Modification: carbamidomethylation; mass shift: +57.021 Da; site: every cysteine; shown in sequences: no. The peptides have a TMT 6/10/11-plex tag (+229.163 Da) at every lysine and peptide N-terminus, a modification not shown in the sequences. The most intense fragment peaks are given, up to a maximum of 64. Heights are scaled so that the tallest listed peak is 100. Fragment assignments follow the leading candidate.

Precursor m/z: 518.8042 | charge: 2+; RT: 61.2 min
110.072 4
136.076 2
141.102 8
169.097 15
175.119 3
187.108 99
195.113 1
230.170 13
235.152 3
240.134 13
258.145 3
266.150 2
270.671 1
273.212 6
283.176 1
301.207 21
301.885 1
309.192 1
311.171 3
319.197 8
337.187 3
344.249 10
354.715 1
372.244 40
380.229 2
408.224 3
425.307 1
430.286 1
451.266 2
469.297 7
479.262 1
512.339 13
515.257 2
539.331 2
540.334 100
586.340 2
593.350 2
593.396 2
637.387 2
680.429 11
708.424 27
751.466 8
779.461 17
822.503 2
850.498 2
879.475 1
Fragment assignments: 187.108 y2 +PA, 258.145 y3 +A, 301.207 b1 +A, 372.244 b2 +A, 469.297 b3 +P, 540.334 b4 +A, 637.387 b5 +P, 708.424 b6 +A, 779.461 b7 +A, 850.498 b8 +A, 169.097 y2-18, 240.134 y3-18, 311.171 y4-18, 273.212 a1, 344.249 a2, 512.339 a4, 680.429 a6, 751.466 a7, 822.503 a8, 266.150 PAP internal, 337.187 APAP internal, 408.224 PAPAA internal, 479.262 PAPAAA internal, 230.170 intact tag
Proposed sequence: AAPAPAAAPA, probability 99%
Calculated mass: 1035.5916 Da
Precursor mass error: +2.2 ppm
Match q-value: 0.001
Precursor neutral mass: 1035.594 Da
Peptide ends: one end was not made by the enzyme
Residues the ladder does not order: P9-A10

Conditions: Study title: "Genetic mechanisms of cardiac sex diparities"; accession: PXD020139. The origin of the sample is Mus musculus. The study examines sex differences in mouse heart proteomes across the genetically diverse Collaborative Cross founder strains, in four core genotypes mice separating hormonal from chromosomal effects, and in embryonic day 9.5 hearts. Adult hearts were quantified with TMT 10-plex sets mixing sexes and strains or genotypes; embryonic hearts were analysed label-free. Hearts lysed with or without subcellular fractionation, reduced (TCEP), alkylated (CAM), methanol/chloroform precipitated, trypsin digested, TMT 10-plex labelled (adult) or label-free (e9.5), StageTip or high-pH reversed-phase fractionated into 10 fractions, LC-MS/MS on Q Exactive HF. Sample details: material: heart; mixed conditions: sexes and strains or genotypes in one TMT set; fraction: 3. Digestion protease: trypsin. The spectra come from Q Exactive HF, and fragmentation was by HCD.